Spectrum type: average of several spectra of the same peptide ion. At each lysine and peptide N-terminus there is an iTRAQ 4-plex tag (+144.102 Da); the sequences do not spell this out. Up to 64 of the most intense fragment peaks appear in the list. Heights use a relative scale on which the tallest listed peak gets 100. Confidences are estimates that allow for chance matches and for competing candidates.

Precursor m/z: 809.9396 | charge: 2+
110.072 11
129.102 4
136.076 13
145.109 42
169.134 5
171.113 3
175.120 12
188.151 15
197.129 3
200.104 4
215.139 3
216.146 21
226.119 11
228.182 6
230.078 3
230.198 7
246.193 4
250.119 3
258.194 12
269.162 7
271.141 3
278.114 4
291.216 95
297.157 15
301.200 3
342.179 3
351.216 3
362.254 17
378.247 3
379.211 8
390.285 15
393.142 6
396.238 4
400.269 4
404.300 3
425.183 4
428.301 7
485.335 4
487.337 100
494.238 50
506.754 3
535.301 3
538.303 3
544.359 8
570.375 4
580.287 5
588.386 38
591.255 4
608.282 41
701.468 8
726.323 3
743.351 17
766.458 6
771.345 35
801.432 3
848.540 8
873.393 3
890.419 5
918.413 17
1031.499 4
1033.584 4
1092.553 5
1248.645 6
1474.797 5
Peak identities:
136.076  immonium Y
145.109  cleaved tag
169.134  int(PV-CO)
188.151  a1
197.129  int(PV)
215.139  int(IT)
216.146  b1
230.078  int(DN)
250.119  int(NY-CO)
278.114  int(NY)
291.216  y1
351.216  a2
379.211  b2
390.285  y2
393.142  int(YDN)
425.183  int(NYF)
487.337  y3
494.238  b3
570.375  y4-H2O
580.287  a4
588.386  y4
591.255  b4-NH3
608.282  b4
701.468  y5
743.351  a5
771.345  b5
801.432  precursor-NH3²⁺
848.540  y6
890.419  a6
918.413  b6
1031.499  b7
Possible peptides:
1) AYDNYFITPVK [99%]
Molecular formula: C72[13C]6H115N15[15N]2O20
Matched intensity: 75%
Order taken from the database: none

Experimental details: Biological source: Plasmodium falciparum. Ions fragmented via HCD.